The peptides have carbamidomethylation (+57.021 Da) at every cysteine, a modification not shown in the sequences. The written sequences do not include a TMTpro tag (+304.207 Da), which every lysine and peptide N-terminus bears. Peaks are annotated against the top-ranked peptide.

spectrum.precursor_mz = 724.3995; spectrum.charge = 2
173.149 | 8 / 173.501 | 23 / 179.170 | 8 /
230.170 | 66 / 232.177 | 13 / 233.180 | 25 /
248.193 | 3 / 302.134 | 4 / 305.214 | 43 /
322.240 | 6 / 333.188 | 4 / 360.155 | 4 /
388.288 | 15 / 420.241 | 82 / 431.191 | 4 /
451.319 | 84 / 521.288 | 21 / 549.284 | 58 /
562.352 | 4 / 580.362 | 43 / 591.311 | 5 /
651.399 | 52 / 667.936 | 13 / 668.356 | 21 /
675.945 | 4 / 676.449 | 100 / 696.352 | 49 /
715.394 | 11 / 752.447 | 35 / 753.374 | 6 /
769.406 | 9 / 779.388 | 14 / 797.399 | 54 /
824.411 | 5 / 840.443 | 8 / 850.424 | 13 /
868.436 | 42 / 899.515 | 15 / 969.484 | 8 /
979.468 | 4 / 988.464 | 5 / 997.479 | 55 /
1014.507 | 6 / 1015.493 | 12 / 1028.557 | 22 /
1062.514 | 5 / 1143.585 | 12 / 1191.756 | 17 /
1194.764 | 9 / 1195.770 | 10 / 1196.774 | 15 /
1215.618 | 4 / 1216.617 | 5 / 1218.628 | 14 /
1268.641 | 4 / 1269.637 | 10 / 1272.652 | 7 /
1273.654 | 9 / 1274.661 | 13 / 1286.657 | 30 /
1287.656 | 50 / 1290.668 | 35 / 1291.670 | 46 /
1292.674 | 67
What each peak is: 451.319 [y1] | 580.362 [y2] | 651.399 [y3] | 752.447 [y4] | 899.515 [y5] | 1028.557 [y6] | 420.241 [b1] | 549.284 [b2] | 696.352 [b3] | 797.399 [b4] | 868.436 [b5] | 997.479 [b6] | 562.352 [y2-H2O] | 779.388 [b4-H2O] | 850.424 [b5-H2O] | 979.468 [b6-H2O] | 521.288 [a2] | 668.356 [a3] | 769.406 [a4] | 840.443 [a5] | 969.484 [a6] | 715.394 [precursor-H2O++] | 302.134 [int(TAE)] | 305.214 [whole tag]
Best candidate: DEFTAEK, 99%
PTMs: only the fixed ones
Molecular formula: C52[13C]14H104N10[15N]4O21
Calculated mass: 1446.7852 Da
Precursor error: -0.5 ppm
Share of listed intensity explained: 52%
Bond coverage: 6 of 6
Protein match: Microtubule-associated protein 2 (Map2, P15146)
Protein positions: 930-936
Protein's organism: Rattus norvegicus

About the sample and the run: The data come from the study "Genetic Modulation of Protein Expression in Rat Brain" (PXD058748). Species: Rattus norvegicus. Sample details: material: whole brain. Digestion protease: trypsin. Which instrument and fragmentation? Orbitrap Fusion and HCD.